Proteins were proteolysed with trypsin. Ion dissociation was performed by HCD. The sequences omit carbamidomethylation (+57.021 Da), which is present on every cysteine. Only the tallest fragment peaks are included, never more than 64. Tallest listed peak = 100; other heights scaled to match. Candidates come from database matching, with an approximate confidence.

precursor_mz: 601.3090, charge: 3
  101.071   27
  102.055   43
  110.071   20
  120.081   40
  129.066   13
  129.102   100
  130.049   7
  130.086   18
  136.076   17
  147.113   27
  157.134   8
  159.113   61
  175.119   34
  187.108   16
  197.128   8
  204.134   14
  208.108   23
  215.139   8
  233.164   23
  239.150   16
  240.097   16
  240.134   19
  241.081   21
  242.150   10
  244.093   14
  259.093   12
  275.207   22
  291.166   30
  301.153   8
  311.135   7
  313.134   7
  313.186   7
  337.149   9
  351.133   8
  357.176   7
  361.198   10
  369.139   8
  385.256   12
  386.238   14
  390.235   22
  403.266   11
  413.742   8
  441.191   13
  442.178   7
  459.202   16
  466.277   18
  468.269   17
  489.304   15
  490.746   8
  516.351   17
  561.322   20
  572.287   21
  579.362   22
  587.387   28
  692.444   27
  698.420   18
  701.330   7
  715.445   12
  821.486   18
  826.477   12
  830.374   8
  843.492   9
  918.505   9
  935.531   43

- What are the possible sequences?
  (ac)-CKQLEEEQQALQKK
ID confidence: 99%

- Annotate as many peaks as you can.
  101.07 imm Q | 102.06 imm E | 129.10 y1-H2O+ | 130.09 y1-NH3+ | 147.11 y1+ | 275.21 y2+ | 313.13 b2-H2O+ | 313.19 internal-QAL | 385.26 y3-H2O+ | 386.24 y3-NH3+ | 403.27 y3+ | 413.74 y7-NH3++ | 441.19 b3-H2O+ | 442.18 b3-NH3+ | 459.20 b3+ | 516.35 y4+ | 572.29 b4+ | 587.39 y5+ | 698.42 y6-NH3+ | 701.33 b5+ | 715.45 y6+ | 826.48 y7-NH3+ | 830.37 b6+